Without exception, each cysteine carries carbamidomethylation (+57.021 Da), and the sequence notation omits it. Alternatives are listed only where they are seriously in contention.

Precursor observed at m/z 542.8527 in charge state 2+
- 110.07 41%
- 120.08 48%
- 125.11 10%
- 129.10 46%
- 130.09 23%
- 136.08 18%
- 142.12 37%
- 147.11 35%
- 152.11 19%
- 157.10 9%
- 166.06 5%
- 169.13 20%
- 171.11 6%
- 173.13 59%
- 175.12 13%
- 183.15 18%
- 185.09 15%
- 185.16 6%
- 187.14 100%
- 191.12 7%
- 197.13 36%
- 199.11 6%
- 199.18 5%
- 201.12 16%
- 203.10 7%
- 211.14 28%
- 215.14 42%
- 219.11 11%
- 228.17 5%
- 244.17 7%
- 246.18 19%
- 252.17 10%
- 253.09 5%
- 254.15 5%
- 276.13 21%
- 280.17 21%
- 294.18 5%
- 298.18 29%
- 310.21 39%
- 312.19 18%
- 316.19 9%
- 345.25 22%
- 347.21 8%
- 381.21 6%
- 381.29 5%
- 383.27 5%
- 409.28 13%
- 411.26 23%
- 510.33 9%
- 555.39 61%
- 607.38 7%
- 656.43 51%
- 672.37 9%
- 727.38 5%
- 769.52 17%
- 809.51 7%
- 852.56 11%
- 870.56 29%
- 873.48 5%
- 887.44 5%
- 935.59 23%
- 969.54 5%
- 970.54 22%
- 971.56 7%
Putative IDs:
1) LTTITPIVVK, 99%
Modifications: none | Molecular formula: C51H93N11O14 | Calculated mass: 1083.6903 Da | Backbone bonds with an ion: 7 of 9 | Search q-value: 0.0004 | Residues the ladder does not order: L1-T2, P6-I7
Assigned peaks:
- 110.07 41% [unassigned]
- 120.08 48% [unassigned]
- 125.11 10% [unassigned]
- 129.10 46% [y1-18]
- 130.09 23% [y1-17]
- 136.08 18% [unassigned]
- 142.12 37% [unassigned]
- 147.11 35% [y1]
- 152.11 19% [unassigned]
- 157.10 9% [unassigned]
- 166.06 5% [unassigned]
- 169.13 20% [unassigned]
- 171.11 6% [internal TP-28]
- 173.13 59% [unassigned]
- 175.12 13% [unassigned]
- 183.15 18% [internal PI-28]
- 185.09 15% [internal TT-18]
- 185.16 6% [unassigned]
- 187.14 100% [a2]
- 191.12 7% [unassigned]
- 197.13 36% [b2-18]
- 199.11 6% [internal TP]
- 199.18 5% [unassigned]
- 201.12 16% [unassigned]
- 203.10 7% [internal TT]
- 211.14 28% [internal PI]
- 215.14 42% [b2]
- 219.11 11% [unassigned]
- 228.17 5% [y2-18]
- 244.17 7% [unassigned]
- 246.18 19% [y2]
- 252.17 10% [unassigned]
- 253.09 5% [unassigned]
- 254.15 5% [unassigned]
- 276.13 21% [unassigned]
- 280.17 21% [unassigned]
- 294.18 5% [internal ITP-18]
- 298.18 29% [b3-18]
- 310.21 39% [internal PIV]
- 312.19 18% [internal ITP]
- 316.19 9% [b3]
- 345.25 22% [y3]
- 347.21 8% [unassigned]
- 381.21 6% [unassigned]
- 381.29 5% [unassigned]
- 383.27 5% [unassigned]
- 409.28 13% [internal PIVV]
- 411.26 23% [b4-18]
- 510.33 9% [unassigned]
- 555.39 61% [y5]
- 607.38 7% [unassigned]
- 656.43 51% [y6]
- 672.37 9% [unassigned]
- 727.38 5% [unassigned]
- 769.52 17% [y7]
- 809.51 7% [unassigned]
- 852.56 11% [y8-18]
- 870.56 29% [y8]
- 873.48 5% [unassigned]
- 887.44 5% [unassigned]
- 935.59 23% [unassigned]
- 969.54 5% [unassigned]
- 970.54 22% [unassigned]
- 971.56 7% [unassigned]

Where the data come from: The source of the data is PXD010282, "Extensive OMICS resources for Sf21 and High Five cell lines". The study covers Spodoptera frugiperda and Trichoplusia ni. The sample: strain: Sf21; material: cells; extract: tryptic peptides, high pH reversed-phase prefractionated; method: MaxQuant Andromeda peak list, HCD FTMS. The proteins had been digested by trypsin. Note that fragments of known charge are reported as if singly charged.